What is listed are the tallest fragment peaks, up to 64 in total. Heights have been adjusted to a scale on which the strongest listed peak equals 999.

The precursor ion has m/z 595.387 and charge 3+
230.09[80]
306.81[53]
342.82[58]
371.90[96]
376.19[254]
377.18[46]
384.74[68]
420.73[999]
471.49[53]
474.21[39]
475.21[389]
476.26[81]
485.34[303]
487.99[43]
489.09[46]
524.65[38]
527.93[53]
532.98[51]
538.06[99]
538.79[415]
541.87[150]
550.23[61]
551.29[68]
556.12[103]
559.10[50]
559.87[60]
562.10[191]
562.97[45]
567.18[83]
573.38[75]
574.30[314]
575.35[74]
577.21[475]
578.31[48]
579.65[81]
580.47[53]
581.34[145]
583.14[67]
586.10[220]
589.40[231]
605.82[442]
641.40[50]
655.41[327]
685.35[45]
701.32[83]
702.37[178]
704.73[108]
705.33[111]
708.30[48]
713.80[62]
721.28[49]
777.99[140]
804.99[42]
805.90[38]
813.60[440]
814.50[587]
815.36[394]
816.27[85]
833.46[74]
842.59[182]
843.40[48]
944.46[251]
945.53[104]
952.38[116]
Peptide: (+229.16)-LLRIDELQVVK(+229.16) (confident, 99%)
Chemical formula: C76[13C]8H148N18[15N]2O21; Explained intensity: 44%; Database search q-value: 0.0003; Source protein: E3 ubiquitin-protein ligase UBR5 (UBR5, O95071); Taxon: Homo sapiens; Neutral mass: 1783.139 Da
Marked peaks:
376.19 → y1
377.18 → y1 13C
420.73 → b5^2+
475.21 → y2
476.26 → y2 13C
485.34 → b6^2+
541.87 → b7^2+
574.30 → y3
575.35 → y3 13C
589.40 → prec-H2O^3+
605.82 → b8^2+
655.41 → b9^2+
685.35 → y4-NH3
702.37 → y4
705.33 → b10^2+
721.28 → y10^2+
944.46 → y6
945.53 → y6 13C

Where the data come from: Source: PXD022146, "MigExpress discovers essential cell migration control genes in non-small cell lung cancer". Material from Homo sapiens was analysed. Sample details: material: cultured cells (cell lysate); medium: RPMI with 10% FBS. The protease here was trypsin. Mass spectrometer Orbitrap Fusion Lumos, fragmentation CID. MS2 resolution: low (0.5 m/z tolerance).